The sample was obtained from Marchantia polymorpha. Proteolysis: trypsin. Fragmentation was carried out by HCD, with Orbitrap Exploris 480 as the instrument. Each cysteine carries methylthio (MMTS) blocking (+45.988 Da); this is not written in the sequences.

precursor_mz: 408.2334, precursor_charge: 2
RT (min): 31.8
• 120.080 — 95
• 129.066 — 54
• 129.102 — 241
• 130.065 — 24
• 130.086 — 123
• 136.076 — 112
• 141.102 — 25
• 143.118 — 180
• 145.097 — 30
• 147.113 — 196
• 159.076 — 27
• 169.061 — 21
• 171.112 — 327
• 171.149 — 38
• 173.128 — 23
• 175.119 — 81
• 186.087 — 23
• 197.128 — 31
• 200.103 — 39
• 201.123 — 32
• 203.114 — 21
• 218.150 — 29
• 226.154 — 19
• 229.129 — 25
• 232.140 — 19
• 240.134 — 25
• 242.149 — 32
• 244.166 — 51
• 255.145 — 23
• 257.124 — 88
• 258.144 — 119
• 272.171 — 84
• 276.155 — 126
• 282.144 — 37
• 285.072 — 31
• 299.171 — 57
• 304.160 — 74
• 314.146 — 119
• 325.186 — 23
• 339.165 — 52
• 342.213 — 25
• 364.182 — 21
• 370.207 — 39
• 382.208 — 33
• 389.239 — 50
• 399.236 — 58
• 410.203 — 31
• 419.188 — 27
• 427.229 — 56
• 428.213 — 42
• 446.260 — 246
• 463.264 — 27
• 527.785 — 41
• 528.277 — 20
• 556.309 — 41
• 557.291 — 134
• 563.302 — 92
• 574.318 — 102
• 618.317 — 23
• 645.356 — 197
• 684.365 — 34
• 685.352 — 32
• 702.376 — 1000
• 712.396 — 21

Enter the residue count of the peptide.
8 residues long.

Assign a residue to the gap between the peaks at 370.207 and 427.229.
The step is 57.022; glycine (G) has residue mass 57.021 and matches it.

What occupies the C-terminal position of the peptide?
Residue: lysine (K).

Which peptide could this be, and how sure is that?
1) LGAQGLEK | very high, 99%

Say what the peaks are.
129.066 = int GA, 129.102 = y1-H2O, 130.086 = y1-NH3, 143.118 = a2, 147.113 = y1, 171.112 = b2, 186.087 = int QG, 200.103 = int AQ, 242.149 = b3, 257.124 = int GAQ, 258.144 = y2-H2O, 276.155 = y2, 299.171 = int QGL, 314.146 = int GAQG, 342.213 = a4, 370.207 = b4, 389.239 = y3, 399.236 = a5, 410.203 = b5-NH3, 427.229 = b5, 428.213 = int QGLE, 446.260 = y4, 556.309 = y5-H2O, 557.291 = y5-NH3, 574.318 = y5, 645.356 = y6, 684.365 = y7-H2O, 685.352 = y7-NH3, 702.376 = y7

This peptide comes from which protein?
DNA polymerase V (AXG93_1513s1160, A0A176W9J4), residues 379 to 386; number of other genes with the same peptide: 1.

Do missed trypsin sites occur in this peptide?
None.